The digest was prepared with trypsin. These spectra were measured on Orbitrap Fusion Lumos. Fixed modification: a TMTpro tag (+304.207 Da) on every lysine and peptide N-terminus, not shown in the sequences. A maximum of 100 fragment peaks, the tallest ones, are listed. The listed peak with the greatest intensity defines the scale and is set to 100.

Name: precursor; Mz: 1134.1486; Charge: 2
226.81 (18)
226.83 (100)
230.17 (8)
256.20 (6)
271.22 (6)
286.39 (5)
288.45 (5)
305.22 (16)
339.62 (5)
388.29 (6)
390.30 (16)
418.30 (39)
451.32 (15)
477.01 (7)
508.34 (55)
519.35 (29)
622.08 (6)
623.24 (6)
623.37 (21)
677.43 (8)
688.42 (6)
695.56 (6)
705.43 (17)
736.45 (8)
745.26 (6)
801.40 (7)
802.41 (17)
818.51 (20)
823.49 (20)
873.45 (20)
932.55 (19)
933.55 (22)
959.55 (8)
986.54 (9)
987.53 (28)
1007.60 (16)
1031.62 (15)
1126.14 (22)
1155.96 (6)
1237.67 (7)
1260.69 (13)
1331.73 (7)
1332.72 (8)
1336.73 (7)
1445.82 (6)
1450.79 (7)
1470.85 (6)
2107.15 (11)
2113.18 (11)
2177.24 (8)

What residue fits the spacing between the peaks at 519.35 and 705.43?
Gap 186.08: tryptophan (W), residue mass 186.08.

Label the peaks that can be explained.
508.34 -> y2, 418.30 -> b1, 519.35 -> b2, 933.55 -> b5 isotope, 623.37 -> y3, 818.51 -> b4, 823.49 -> y5, 932.55 -> b5, 705.43 -> b3, 305.22 -> cleaved tag, 390.30 -> a1, 1007.60 -> y7, 451.32 -> y1, 1031.62 -> b6, 1260.69 -> b8, 1332.72 -> b9 isotope, 677.43 -> a3, 736.45 -> y4, 1331.73 -> b9

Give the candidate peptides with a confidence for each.
LTWLNVNDALSIDGK (99%)

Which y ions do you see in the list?
y1, y2, y3, y4, y5 and y7.

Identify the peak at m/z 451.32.
Identity of m/z 451.32: y1 - the last residue (K), charge 1+.

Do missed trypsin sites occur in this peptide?
None present.